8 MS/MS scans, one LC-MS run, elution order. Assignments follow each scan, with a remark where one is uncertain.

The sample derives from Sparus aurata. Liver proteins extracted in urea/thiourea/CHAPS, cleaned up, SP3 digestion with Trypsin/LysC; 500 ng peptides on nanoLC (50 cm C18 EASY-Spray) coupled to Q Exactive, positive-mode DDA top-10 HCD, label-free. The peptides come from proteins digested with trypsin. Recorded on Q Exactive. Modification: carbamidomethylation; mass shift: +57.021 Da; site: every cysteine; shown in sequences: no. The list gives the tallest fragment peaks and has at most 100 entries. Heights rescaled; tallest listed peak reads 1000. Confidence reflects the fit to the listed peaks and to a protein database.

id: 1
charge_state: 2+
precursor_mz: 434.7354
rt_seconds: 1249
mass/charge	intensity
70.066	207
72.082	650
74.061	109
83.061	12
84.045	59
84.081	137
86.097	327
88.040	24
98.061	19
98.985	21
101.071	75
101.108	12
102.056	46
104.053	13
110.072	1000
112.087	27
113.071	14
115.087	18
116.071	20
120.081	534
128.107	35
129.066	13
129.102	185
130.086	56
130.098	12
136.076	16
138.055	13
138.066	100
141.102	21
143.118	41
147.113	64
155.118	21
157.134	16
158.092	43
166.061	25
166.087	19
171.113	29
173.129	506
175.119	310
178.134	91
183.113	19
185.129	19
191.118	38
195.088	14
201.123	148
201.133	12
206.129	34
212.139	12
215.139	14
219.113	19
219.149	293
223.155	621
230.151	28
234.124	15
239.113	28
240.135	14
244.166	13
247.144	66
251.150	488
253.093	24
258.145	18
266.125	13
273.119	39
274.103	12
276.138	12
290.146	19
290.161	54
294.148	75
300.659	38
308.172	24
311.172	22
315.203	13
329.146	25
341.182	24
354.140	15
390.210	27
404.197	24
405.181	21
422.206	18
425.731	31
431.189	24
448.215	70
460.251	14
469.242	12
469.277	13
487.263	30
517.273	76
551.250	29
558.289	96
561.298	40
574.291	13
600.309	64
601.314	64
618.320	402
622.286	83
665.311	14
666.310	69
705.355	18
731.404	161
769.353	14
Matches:
* HLGISADR - high
Modified residues: none
Elemental formula: C36H61N13O12
Theoretical neutral mass: 867.4563 Da
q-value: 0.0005
From protein: Macrophage migration inhibitory factor (MIF, A0A671UYP2)
Protein positions: 87-94
Residues whose order the peaks leave open: S5-A6
Fragment ions: imm. L/I at 86.097 | imm. D at 88.040 | imm. H at 110.072 | imm. R-NH3 at 112.087 | int LG-CO at 143.118 | y1-NH3 at 158.092 | int LG at 171.113 | int IS-CO at 173.129 | y1 at 175.119 | int IS-H2O at 183.113 | int IS at 201.123 | a2 at 223.155 | int GIS-H2O at 240.135 | b2 at 251.150 | int GIS at 258.145 | y2-NH3 at 273.119 | int SAD at 274.103 | y2 at 290.146 | y6-H2O^2 at 300.659 | b3 at 308.172 | p-H2O^2 at 425.731 | y4-NH3 at 431.189 | y4 at 448.215 | y5 at 561.298 | y6-H2O at 600.309 | y6 at 618.320 | y7 at 731.404

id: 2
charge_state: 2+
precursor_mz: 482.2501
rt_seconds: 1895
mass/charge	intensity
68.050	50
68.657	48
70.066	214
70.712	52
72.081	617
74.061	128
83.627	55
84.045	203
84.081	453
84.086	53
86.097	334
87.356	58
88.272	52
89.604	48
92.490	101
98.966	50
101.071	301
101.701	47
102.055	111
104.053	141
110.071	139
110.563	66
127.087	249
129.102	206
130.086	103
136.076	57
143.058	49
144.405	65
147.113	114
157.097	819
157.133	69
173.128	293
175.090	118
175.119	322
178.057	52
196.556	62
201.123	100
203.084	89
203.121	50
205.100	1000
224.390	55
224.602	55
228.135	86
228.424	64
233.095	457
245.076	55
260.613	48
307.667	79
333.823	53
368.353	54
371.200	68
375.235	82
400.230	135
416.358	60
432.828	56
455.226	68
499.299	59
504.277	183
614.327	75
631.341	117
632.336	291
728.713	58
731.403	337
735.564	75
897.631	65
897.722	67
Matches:
* TMVQESLR - high
Modified residues: none
Elemental formula: C39H70N12O14S
Theoretical neutral mass: 962.4855 Da
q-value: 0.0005
From protein: Urocanate hydratase (UROC1, A0A671W113)
Protein positions: 415-422
Residues whose order the peaks leave open: T1-M2, S6-L7
Fragment ions: imm. V at 72.081 | a1 at 74.061 | imm. E-H2O at 84.045 | imm. L/I at 86.097 | imm. Q at 101.071 | imm. E at 102.055 | imm. M at 104.053 | int SL-CO at 173.128 | y1 at 175.119 | int SL at 201.123 | a2 at 205.100 | int VQ at 228.135 | b2 at 233.095 | y5-H2O^2 at 307.667 | y3 at 375.235 | y4 at 504.277 | y5-H2O at 614.327 | y5 at 632.336 | y6 at 731.403

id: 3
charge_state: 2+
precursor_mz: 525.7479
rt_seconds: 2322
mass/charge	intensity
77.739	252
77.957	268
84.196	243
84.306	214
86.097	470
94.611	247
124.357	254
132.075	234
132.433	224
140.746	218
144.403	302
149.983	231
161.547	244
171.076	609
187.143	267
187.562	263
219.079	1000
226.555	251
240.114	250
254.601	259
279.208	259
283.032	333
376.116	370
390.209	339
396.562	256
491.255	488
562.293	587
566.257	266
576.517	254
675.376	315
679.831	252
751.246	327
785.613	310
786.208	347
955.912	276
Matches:
* DMELATASGR - fairly high
Modified residues: none
Elemental formula: C41H71N13O17S
Theoretical neutral mass: 1049.4812 Da
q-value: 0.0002
From protein: Delta-1-pyrroline-5-carboxylate synthase (ALDH18A1, A0A671WVP4)
Protein positions: 391-400
Residues whose order the peaks leave open: D1-E3, A7-R10
Fragment ions: imm. L/I at 86.097 | a2 at 219.079 | b3 at 376.116 | y4 at 390.209 | y5 at 491.255 | y6 at 562.293 | y7 at 675.376

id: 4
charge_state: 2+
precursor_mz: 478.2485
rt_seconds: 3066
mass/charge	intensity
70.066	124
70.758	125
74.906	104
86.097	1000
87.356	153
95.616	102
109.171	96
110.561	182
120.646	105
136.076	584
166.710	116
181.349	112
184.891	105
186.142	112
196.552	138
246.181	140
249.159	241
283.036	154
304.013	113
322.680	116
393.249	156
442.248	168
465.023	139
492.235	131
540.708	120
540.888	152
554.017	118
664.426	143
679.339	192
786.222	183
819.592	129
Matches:
* LYGGGDFVK - fairly high
Modified residues: none
Elemental formula: C45H66N10O13
Theoretical neutral mass: 954.4811 Da
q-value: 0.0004
From protein: ATP synthase-coupling factor 6, mitochondrial (ATP5J, A0A2D1CM77)
Protein positions: 83-91
Residues whose order the peaks leave open: L1-Y2, G3-D6, V8-K9
Fragment ions: imm. L/I at 86.097 | imm. Y at 136.076 | y2 at 246.181 | a2 at 249.159 | y3 at 393.249 | y7 at 679.339

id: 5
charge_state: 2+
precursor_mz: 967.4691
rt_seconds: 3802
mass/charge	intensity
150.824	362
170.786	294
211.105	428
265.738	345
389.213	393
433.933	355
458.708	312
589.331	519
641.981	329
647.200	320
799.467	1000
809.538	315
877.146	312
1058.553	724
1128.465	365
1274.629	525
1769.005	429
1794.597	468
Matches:
* SASLTAESEGSDPISIQNK - fairly high
Modified residues: none
Elemental formula: C79H132N22O34
Theoretical neutral mass: 1932.9276 Da
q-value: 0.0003
From protein: Insulin-like growth factor binding protein 7 (igfbp7, A0A671TTS6)
Protein positions: 126-144
Residues whose order the peaks leave open: S1-E7, S8-E9, G10-D12, P13-I14, S15-I16, Q17-K19
Fragment ions: y3 at 389.213 | y5 at 589.331 | y7 at 799.467 | y10 at 1058.553 | y12 at 1274.629

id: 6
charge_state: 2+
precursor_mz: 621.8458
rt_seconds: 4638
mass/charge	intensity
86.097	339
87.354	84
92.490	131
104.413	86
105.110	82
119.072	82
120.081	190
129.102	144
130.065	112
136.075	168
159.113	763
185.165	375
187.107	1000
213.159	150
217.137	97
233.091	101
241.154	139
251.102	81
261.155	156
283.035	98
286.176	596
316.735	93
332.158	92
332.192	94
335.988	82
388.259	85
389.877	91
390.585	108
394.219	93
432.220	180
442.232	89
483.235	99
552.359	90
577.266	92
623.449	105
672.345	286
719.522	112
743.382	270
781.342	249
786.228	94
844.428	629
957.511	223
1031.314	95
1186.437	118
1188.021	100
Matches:
* SVVITAGPWANK - high
Modified residues: none
Elemental formula: C57H91N15O16
Theoretical neutral mass: 1241.6768 Da
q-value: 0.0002
From protein: Peroxisomal sarcosine oxidase (PIPOX, A0A671X410)
Protein positions: 197-208
Residues whose order the peaks leave open: S1-V2, G7-W9, N11-K12
Fragment ions: imm. L/I at 86.097 | y1-H2O at 129.102 | a2 at 159.113 | int VI-CO at 185.165 | b2 at 187.107 | int VI at 213.159 | y2 at 261.155 | b3 at 286.176 | y3 at 332.192 | y6 at 672.345 | y7 at 743.382 | y8 at 844.428 | y9 at 957.511

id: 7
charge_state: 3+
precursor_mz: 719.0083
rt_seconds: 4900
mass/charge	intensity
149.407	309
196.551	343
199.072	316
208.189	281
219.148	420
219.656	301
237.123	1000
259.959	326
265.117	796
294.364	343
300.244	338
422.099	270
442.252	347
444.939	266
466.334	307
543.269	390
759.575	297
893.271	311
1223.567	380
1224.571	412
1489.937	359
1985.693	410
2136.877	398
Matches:
* TYVPGQSQAPCYFIHVCK - low
Fragment ions: a2 at 237.123 | b2 at 265.117 | y4 at 543.269 | y9 at 1223.567 | y9 M+1 at 1224.571

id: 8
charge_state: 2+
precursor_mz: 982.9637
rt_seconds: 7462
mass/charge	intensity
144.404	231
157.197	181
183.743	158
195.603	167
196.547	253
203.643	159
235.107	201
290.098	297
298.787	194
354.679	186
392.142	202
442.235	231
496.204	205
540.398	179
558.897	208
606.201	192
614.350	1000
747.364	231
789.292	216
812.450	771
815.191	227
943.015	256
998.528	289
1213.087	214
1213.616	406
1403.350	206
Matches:
* SSDFSDITNWPTPGELAK - fairly high
Modified residues: none
Elemental formula: C87H129N21O31
Theoretical neutral mass: 1963.9163 Da
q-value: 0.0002
From protein: La ribonucleoprotein 1B (larp1b, A0A671XEP1)
Protein positions: 141-158
Residues whose order the peaks leave open: S1-D3, F4-I7, T8-N9, P11-T12, P13-K18
Fragment ions: b3 at 290.098 | y6 at 614.350 | y8 at 812.450 | y9 at 998.528 | y11 at 1213.616